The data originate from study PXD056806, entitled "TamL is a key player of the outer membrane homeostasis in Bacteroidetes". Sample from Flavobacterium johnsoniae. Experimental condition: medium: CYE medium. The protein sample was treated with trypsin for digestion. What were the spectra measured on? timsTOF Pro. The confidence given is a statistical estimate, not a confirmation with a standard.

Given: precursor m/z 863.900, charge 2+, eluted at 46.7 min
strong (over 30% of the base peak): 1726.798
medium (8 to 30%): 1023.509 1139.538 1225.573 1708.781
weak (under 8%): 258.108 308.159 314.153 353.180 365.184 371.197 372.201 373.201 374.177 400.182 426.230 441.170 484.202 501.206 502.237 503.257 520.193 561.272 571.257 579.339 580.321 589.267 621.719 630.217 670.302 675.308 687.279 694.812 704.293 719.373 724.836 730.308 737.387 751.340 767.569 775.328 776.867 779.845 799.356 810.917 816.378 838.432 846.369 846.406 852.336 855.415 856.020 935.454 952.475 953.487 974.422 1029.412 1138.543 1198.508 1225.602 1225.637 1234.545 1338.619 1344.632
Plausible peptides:
1) LGAEMSDANTGTTLMSK (prob. 99%)
Formula: C69H119N19O28S2
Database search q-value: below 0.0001
Protein match: Proton-dependent oligopeptide transporter, POT family (SAMN05444388_101520, A0A1M5GQG2)
Residues: 441-457
Neutral mass: 1725.785 Da
Residues whose order the peaks leave open: L1-E4, G11-L14, M15-K17
Peak annotations:
* 365.184 = y3
* 737.387 = y7
* 838.432 = y8
* 952.475 = y9
* 1023.509 = y10
* 1138.543 = y11
* 1225.573 = y12
* 371.197 = b4
* 502.237 = b5
* 589.267 = b6
* 704.293 = b7
* 775.328 = b8
* 719.373 = y7-H2O
* 935.454 = y9-NH3
* 503.257 = y10-H2O^2
* 1338.619 = y13-H2O
* 670.302 = y13-NH3^2
* 353.180 = b4-H2O
* 571.257 = b6-H2O
* 561.272 = a6
* 1726.798 = precursor
* 258.108 = internal-GAE